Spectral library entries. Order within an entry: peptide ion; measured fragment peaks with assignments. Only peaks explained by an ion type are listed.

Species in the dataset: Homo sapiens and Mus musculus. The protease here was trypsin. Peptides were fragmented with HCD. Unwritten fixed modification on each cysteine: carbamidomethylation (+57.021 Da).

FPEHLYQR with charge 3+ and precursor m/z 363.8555
110.071 / 194 = imm. H,
112.087 / 19 = imm. R-NH3,
120.081 / 999 = imm. F,
136.075 / 68 = imm. Y,
158.092 / 15 = y1-NH3,
175.119 / 94 = y1,
199.108 / 69 = int. PE-CO,
223.155 / 24 = int. HL-CO,
227.102 / 34 = int. PE,
249.097 / 42 = int. EH-H2O,
251.149 / 36 = int. HL,
267.108 / 32 = int. EH,
303.177 / 51 = y2,
314.831 / 61 = y7^3+,
358.695 / 241 = y5^2+,
414.211 / 48 = y6-H2O^2+,
423.217 / 43 = y6^2+,
462.737 / 16 = y7-H2O^2+,
466.240 / 157 = y3,
471.743 / 143 = y7^2+,
579.324 / 168 = y4,
716.384 / 140 = y5,
845.426 / 94 = y6
Estimated confidence: 0.99